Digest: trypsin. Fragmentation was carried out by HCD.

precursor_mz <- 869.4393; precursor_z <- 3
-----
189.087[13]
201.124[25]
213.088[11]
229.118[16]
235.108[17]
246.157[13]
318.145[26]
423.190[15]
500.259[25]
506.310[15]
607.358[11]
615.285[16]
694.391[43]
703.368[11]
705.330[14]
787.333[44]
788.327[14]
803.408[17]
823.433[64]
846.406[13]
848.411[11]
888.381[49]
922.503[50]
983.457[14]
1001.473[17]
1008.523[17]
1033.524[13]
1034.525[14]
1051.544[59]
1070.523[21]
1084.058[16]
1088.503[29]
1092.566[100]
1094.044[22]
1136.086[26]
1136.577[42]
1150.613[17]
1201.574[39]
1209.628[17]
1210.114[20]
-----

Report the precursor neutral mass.
Applying (m/z − 1.00728) × 3 yields 2605.296 Da.

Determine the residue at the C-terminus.
Arginine (R).

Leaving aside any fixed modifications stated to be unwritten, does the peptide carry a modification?
Modifications to report: none.

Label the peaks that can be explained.
b2 at 189.087, internal TV at 201.124, internal VE at 229.118, internal FS at 235.108, y2 at 246.157, b3-H2O at 318.145, b4 at 423.190, y4 at 506.310, y5 at 607.358, y6 at 694.391, y13(2+) at 703.368, y7 at 823.433, y8 at 922.503, y18(2+) at 1008.523, y9-H2O at 1033.524, y9-NH3 at 1034.525, y9 at 1051.544, b10 at 1070.523, y20-NH3(2+) at 1084.058, y20(2+) at 1092.566, y21(2+) at 1136.086, y10 at 1150.613, b11 at 1201.574, y22(2+) at 1209.628

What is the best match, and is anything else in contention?
STFSPAPRPEMPGTVEVESTFLAR - confident, 99%

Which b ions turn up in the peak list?
b2, b4, b10 and b11.

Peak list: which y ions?
y2, y4, y5, y6, y7, y8, y9, y10, y13, y18, y20, y21 and y22.